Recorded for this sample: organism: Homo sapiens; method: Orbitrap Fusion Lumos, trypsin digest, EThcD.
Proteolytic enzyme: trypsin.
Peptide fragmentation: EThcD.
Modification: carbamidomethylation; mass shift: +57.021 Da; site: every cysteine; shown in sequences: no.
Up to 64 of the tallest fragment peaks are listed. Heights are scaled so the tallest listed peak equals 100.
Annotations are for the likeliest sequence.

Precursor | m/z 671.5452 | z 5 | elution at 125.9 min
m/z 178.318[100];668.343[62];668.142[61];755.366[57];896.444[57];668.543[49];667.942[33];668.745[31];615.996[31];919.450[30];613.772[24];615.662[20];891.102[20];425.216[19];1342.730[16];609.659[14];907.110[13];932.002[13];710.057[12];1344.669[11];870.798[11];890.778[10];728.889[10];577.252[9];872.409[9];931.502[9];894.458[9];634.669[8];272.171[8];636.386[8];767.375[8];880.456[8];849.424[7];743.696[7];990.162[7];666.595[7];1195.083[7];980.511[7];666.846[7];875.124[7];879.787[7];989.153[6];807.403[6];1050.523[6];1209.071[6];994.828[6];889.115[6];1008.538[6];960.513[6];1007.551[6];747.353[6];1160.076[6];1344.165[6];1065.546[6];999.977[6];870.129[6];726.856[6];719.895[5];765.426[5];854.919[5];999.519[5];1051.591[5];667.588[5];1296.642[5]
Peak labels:
  272.171 y2 +PR
  613.772 y11++
  726.856 y13++ +LI
  755.366 y14++ +G
  577.252 z10++
  747.353 z14++
  1160.076 z23++
  907.110 z26+++ +EDR
  989.153 z28+++ +FV
  615.662 b17+++
  634.669 b18+++ +G
  710.057 b20+++ +LI
  636.386 c5
  765.426 c6 +E
  880.456 c7 +D
  931.502 c17++
  870.129 c25+++
  980.511 c28+++ +YPA
  807.403 b15-NH3++
  999.519 b19-NH3++
  667.942 parent-H2O^5
  668.142 parent-NH3^5
  615.996 b17+++ isotope
  668.343 parent-NH3^5 isotope
  668.543 parent-NH3^5 2nd isotope
  668.745 parent-NH3^5 3rd isotope
  932.002 c17++ isotope
Ranking:
- FKPFVEDRLPAMAAGTLGLIGHPGDYPACPR 0.90
PTMs: only the fixed ones | Bond coverage: 12 of 30 | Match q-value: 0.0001 | Neutral mass: 3352.690 Da | Residues the ladder does not order: F1-P3, F4-V5, L9-L17, H22-D25, Y26-A28, P30-R31